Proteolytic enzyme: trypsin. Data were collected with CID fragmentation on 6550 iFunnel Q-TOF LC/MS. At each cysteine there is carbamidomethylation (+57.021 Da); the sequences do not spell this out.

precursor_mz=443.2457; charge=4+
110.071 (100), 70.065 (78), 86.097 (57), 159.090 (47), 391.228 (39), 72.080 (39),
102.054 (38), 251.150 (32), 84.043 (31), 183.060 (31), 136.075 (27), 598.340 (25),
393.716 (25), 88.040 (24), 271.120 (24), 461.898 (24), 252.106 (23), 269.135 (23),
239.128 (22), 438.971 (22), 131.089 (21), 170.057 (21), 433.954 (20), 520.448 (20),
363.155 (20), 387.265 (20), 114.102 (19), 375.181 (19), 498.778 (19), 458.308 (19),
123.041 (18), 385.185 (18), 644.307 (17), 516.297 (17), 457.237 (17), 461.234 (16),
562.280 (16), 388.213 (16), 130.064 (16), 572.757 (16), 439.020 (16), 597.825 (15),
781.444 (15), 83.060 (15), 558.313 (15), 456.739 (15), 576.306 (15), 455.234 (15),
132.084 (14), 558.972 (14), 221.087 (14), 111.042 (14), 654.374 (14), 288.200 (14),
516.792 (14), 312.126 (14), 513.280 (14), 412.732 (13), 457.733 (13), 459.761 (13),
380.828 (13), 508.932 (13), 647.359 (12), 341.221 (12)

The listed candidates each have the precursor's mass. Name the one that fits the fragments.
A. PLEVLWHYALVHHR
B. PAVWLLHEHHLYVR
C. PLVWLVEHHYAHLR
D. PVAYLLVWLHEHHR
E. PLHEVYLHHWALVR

Result: E, PLHEVYLHHWALVR.

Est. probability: 99%
Fragment matches: y3 387.265, y4 458.308, y6 781.444, y6(2+) 391.228, y7(2+) 459.761, y8(2+) 516.297, y9(2+) 597.825, y10(2+) 647.359, y13(3+) 558.313, b4(2+) 239.128, b5 576.306, b11(3+) 461.898, int LH 251.150, int VYLH 513.280, imm(P) 70.065, imm(V) 72.080, imm(L/I) 86.097, imm(E) 102.054, imm(H) 110.071, imm(Y) 136.075, imm(W) 159.090